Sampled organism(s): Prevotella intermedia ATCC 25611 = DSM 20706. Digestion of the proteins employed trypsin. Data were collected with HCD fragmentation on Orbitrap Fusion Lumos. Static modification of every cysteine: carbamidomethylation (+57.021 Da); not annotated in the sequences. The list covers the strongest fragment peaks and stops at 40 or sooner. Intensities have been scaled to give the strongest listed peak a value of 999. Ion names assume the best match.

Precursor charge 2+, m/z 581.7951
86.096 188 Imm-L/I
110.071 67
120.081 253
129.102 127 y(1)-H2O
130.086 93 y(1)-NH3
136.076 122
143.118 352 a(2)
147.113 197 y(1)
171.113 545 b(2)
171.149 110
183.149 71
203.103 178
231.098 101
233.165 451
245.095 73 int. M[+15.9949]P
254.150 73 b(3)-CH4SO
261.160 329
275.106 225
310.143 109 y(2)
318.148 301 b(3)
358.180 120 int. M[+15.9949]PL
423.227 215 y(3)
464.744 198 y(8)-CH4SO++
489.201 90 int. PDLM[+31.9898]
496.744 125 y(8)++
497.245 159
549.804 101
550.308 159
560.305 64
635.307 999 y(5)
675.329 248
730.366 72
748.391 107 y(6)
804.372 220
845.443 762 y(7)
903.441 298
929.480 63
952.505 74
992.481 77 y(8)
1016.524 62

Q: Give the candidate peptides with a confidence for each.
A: AVM[+15.9949]PLPDLM[+31.9898]K 0.90